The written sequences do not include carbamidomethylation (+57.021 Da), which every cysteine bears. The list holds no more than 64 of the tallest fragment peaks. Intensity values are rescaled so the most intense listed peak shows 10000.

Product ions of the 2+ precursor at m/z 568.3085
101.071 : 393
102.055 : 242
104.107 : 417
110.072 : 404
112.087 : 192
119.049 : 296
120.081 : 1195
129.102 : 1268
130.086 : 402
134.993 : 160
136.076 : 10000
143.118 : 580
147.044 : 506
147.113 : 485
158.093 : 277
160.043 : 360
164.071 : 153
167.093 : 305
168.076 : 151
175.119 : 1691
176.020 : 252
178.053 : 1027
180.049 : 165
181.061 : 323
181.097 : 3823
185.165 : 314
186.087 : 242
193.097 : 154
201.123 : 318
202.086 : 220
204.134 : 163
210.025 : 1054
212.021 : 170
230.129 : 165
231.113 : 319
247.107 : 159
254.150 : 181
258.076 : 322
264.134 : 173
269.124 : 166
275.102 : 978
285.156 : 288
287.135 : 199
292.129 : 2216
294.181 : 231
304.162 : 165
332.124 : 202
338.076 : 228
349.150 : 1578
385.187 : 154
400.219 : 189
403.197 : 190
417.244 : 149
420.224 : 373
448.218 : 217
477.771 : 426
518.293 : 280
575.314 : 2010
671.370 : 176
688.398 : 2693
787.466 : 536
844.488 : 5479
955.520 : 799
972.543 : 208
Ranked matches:
1. YQGVIGTLER (0.99)
Modified residues: none; Precursor mass error: -0.8 ppm; Matched intensity: 66%; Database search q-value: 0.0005
Fragment annotation:
101.071 : 393 "imm Q"
102.055 : 242 "imm E"
104.107 : 417 "unassigned"
110.072 : 404 "unassigned"
112.087 : 192 "imm R-17"
119.049 : 296 "unassigned"
120.081 : 1195 "unassigned"
129.102 : 1268 "unassigned"
130.086 : 402 "unassigned"
134.993 : 160 "unassigned"
136.076 : 10000 "imm Y"
143.118 : 580 "unassigned"
147.044 : 506 "unassigned"
147.113 : 485 "unassigned"
158.093 : 277 "y1-17"
160.043 : 360 "unassigned"
164.071 : 153 "unassigned"
167.093 : 305 "unassigned"
168.076 : 151 "unassigned"
175.119 : 1691 "y1"
176.020 : 252 "unassigned"
178.053 : 1027 "unassigned"
180.049 : 165 "unassigned"
181.061 : 323 "unassigned"
181.097 : 3823 "unassigned"
185.165 : 314 "unassigned"
186.087 : 242 "internal-QG"
193.097 : 154 "unassigned"
201.123 : 318 "unassigned"
202.086 : 220 "unassigned"
204.134 : 163 "unassigned"
210.025 : 1054 "unassigned"
212.021 : 170 "unassigned"
230.129 : 165 "unassigned"
231.113 : 319 "unassigned"
247.107 : 159 "unassigned"
254.150 : 181 "unassigned"
258.076 : 322 "unassigned"
264.134 : 173 "a2"
269.124 : 166 "unassigned"
275.102 : 978 "b2-17"
285.156 : 288 "internal-QGV"
287.135 : 199 "y2-17"
292.129 : 2216 "b2"
294.181 : 231 "unassigned"
304.162 : 165 "y2"
332.124 : 202 "b3-17"
338.076 : 228 "unassigned"
349.150 : 1578 "b3"
385.187 : 154 "unassigned"
400.219 : 189 "y3-17"
403.197 : 190 "unassigned"
417.244 : 149 "y3"
420.224 : 373 "a4"
448.218 : 217 "b4"
477.771 : 426 "y9-18^2"
518.293 : 280 "y4"
575.314 : 2010 "y5"
671.370 : 176 "y6-17"
688.398 : 2693 "y6"
787.466 : 536 "y7"
844.488 : 5479 "y8"
955.520 : 799 "y9-17"
972.543 : 208 "y9"

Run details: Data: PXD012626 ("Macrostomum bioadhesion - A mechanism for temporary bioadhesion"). Organism: Macrostomum lignano. Recorded for this sample: strain: DV1; material: adhesive footprints. Peptides were produced with trypsin as the protease. Recorded with HCD fragmentation (instrument: Q Exactive).